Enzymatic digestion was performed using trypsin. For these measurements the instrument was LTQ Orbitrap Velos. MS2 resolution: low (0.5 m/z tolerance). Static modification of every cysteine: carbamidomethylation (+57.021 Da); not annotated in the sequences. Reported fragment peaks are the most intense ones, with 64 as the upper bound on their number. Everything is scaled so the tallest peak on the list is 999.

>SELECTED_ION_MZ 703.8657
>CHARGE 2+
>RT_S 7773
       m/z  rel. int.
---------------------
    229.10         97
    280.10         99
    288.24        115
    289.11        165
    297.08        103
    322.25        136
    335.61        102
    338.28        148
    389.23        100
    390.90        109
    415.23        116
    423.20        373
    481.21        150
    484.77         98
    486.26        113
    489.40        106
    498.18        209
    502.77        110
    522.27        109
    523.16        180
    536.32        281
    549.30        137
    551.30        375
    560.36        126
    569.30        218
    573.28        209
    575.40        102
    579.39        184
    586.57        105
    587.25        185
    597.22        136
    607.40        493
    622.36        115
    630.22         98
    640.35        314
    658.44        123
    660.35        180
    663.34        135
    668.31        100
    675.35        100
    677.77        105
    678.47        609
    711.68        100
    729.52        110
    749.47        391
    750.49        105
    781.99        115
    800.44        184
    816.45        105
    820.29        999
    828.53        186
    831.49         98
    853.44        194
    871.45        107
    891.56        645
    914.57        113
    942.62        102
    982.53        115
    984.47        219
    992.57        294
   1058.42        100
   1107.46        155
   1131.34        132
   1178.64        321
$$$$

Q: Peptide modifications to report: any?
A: No modification to report.

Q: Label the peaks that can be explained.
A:
423.20	y3 +FEK
536.32	y4 +L
607.40	y5 +A
678.47	y6 +A
749.47	y7 +A
820.29	y8 +A
891.56	y9 +A
992.57	y10 +T
1107.46	y11 +D
1178.64	y12 +A
229.10	b2 +EV
415.23	b4 +AD
587.25	b6 +TA
658.44	b7 +A
729.52	b8 +A
800.44	b9 +A
871.45	b10 +A
984.47	b11 +L
498.18	b5-H2O
569.30	b6-H2O
640.35	b7-H2O
853.44	b10-H2O
750.49	y7 isotope

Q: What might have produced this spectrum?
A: EVADTAAAAALFEK - very strong